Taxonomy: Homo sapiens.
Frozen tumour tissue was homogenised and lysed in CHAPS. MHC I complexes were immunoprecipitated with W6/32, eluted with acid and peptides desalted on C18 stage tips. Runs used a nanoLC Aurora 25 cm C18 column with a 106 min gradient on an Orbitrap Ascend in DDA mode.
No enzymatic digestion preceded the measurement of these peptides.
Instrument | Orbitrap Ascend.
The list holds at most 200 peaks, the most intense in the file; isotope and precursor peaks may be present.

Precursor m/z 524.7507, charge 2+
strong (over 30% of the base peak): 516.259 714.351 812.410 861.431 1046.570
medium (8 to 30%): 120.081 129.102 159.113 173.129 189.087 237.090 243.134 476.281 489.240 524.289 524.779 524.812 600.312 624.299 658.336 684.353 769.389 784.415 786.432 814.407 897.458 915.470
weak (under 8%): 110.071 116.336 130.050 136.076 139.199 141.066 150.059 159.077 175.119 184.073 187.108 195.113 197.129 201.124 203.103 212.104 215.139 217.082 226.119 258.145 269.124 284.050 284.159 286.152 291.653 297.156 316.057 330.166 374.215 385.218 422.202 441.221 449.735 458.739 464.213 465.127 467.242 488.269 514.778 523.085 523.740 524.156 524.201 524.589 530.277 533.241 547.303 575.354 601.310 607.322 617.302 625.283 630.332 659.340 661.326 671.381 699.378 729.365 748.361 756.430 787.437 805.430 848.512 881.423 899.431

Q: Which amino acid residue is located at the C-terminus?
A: That is methionine (M).

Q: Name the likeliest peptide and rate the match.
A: REVMPAQSM
How sure: very high

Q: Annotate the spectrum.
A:
* 150.06 = y_1
* 237.09 = y_2
* 269.12 = b_2-NH3
* 286.15 = b_2
* 385.22 = b_3
* 441.22 = b_8-H2O^2+
* 488.27 = a_4
* 516.26 = b_4
* 533.24 = y_5
* 684.35 = b_6
* 784.42 = a_7
* 812.41 = b_7
* 881.42 = b_8-H2O
* 899.43 = b_8

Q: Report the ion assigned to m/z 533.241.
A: m/z 533.241 = y_5; the last 5 residues (PAQSM), charge 1+.

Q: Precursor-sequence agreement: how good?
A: The error is +2.6 ppm, given a calculated m/z of 524.7493.

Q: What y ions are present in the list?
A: y1, y2 and y5.

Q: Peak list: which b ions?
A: b2, b3, b4, b6, b7 and b8.